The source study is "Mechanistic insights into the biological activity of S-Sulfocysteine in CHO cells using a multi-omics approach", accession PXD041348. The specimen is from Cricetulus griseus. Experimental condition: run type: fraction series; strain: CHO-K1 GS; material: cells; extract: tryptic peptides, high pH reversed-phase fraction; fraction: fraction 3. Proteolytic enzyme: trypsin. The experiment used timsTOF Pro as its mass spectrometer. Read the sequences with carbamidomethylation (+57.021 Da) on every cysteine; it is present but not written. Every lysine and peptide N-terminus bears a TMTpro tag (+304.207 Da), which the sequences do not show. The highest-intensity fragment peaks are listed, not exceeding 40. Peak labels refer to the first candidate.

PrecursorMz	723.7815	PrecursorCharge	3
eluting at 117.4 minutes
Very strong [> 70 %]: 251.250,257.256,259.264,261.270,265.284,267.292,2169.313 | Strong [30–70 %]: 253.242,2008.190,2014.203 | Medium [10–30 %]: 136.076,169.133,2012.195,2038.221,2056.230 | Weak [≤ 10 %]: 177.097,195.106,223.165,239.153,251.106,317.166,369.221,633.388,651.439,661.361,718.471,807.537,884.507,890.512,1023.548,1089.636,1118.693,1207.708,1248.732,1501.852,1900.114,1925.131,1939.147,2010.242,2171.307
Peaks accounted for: 2169.31 precursor; 2038.22 b13; 651.44 y6; 807.54 y7; 1925.13 b12; 1501.85 b8-NH3; 1118.69 y10
Candidate peptides:
* AKNEPVDRPPVLLI - 0.70
* something else - 0.30
Precursor neutral mass: 2168.323 Da